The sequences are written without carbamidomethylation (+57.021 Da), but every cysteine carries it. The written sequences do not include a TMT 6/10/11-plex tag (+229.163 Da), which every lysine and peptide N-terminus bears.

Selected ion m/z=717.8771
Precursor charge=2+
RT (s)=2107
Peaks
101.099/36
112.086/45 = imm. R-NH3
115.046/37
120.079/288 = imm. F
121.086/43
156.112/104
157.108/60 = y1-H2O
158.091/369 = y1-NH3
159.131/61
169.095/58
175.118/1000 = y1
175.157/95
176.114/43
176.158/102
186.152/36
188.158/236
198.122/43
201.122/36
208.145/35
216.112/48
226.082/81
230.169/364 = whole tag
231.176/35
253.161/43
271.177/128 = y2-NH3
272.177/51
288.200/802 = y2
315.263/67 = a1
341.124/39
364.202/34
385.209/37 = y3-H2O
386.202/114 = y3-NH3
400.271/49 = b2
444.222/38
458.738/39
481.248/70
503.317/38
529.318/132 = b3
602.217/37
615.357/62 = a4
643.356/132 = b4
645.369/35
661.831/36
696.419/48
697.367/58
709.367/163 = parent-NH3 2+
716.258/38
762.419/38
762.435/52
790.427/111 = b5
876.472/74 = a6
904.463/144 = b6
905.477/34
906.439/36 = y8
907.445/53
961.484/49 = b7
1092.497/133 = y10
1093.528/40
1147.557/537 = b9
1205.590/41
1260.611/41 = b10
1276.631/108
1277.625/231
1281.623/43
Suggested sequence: LGENFNGADLR [99%]
Modifications: only the fixed ones
Formula: C59[13C]4H100N17[15N]O20
Theoretical neutral mass: 1433.7466 Da
Bond coverage: 9 of 10
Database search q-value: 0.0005
Residues the ladder does not order: A8-D9

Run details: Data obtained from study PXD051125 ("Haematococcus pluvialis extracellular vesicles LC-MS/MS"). The protein sample was treated with trypsin for digestion.